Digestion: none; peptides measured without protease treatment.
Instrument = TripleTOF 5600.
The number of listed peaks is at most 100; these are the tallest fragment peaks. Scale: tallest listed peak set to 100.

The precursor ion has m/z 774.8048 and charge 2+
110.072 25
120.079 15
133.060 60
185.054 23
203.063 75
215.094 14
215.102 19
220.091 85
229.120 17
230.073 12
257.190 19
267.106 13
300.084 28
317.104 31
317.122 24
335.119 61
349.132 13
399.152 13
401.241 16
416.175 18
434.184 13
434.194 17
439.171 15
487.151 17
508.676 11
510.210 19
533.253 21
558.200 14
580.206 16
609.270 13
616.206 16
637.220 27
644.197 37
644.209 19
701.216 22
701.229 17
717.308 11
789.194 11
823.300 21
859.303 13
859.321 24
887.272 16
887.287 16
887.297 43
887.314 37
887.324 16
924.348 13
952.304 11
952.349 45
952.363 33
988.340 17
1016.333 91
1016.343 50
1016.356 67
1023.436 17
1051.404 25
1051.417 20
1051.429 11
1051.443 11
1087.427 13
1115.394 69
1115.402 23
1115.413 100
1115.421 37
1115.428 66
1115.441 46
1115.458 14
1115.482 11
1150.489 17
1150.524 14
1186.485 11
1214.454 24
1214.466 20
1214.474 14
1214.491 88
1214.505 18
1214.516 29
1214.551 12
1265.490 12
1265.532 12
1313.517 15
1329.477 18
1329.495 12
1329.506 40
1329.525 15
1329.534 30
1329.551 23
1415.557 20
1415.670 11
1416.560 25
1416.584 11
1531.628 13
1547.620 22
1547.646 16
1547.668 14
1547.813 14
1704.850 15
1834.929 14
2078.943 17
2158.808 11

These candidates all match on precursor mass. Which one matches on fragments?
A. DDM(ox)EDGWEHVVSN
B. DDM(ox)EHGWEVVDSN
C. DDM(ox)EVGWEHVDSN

The answer is B.

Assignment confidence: very high
Peaks accounted for:
1115.413: b_9
220.091: y_2
203.063: a_2
335.119: y_3
133.060: y_1
1016.343: b_8
952.349: b_8-64
887.297: b_7
1329.506: b_11
644.197: b_5
317.104: y_3-18
637.220: b_6-64
110.072: Imm-H
1051.404: b_9-64
1416.560: b_12
701.216: b_6
533.253: y_5
823.300: b_7-64
1415.557: y_12-18
510.210: internal-EHGW
416.175: y_4-18
988.340: a_8
1150.489: b_10-64
580.206: b_5-64
616.206: a_5
1214.474: b_10
558.200: b_9^2
434.184: y_4
1087.427: a_9
859.303: a_7
1265.490: b_11-64
508.676: b_8^2
1186.485: a_10
1416.584: y_12-18 isotope